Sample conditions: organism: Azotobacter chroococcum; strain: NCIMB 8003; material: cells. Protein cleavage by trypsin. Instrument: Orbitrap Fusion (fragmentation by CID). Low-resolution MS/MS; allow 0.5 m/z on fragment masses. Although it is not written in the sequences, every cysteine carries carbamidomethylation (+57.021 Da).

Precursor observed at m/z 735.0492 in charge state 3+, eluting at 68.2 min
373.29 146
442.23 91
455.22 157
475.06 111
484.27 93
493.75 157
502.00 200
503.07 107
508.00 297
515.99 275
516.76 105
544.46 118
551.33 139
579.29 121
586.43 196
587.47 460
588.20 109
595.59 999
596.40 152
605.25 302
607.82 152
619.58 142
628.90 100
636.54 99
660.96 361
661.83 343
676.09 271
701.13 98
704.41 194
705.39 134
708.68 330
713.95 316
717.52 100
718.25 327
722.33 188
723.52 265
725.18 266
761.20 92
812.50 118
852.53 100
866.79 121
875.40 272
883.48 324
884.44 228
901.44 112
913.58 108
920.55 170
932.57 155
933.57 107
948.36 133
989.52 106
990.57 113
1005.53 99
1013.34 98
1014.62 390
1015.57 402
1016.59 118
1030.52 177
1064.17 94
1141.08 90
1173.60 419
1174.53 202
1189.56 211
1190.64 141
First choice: FGHLPALFM(ox)PSGPMVSGLSNK (medium, 70%); else FGHLPALFMPSGPM(ox)VSGLSNK (very low, 15%)
The doubt is over which residue is modified.
Observed mass: 2202.126 Da
Assignments (first sequence): 605.25: y6 | 704.41: y7 +V | 932.57: y9 +PM | 989.52: y10 +G | 1173.60: y12 +PS | 587.47: y12++ | 660.96: y13++ +M(ox) | 455.22: b4 | 883.48: b8 | 442.23: b8++ | 1030.52: b9 +M(ox) | 515.99: b9++ | 607.82: b11++ +PS | 636.54: b12++ +G | 884.44: b8 13C | 933.57: y9 13C | 1174.53: y12 13C